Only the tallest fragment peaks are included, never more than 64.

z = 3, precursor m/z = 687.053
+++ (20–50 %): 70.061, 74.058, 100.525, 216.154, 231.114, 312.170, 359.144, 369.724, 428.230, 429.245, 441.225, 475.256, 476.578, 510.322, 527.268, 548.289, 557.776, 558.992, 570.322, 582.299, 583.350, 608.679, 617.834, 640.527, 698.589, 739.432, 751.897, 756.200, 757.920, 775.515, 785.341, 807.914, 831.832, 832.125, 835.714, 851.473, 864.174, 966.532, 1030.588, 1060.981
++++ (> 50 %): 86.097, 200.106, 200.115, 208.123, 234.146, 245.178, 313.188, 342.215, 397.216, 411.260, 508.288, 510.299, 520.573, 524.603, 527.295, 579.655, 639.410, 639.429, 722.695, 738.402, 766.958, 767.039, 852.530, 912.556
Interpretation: AQIDVPLTEQLIVELYSK - 0.90
Modifications: none; Calculated mass: 2058.1249 Da; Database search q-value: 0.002; Stretches of unproven order: A1-Q2, D4-L11, V13-E14, S17-K18
Peak annotations:
- 234.15: y2
- 397.22: y3
- 510.30: y4
- 738.40: y6
- 851.47: y7
- 200.11: b2
- 313.19: b3
- 757.92: y13-H2O++
- 86.10: immonium L/I

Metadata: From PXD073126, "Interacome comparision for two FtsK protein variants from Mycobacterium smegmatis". Species sampled: Mycolicibacterium smegmatis MKD8. Conditions of this sample: material: cell lysate; genotype: N-terminally truncated FtsK-HaloTag (sFtsK-HT); time: exponential phase (OD600 about 0.8); extract: HaloTag affinity pull-down, on-bead tryptic digest. Cleaved with trypsin. Source instrument: Synapt XS.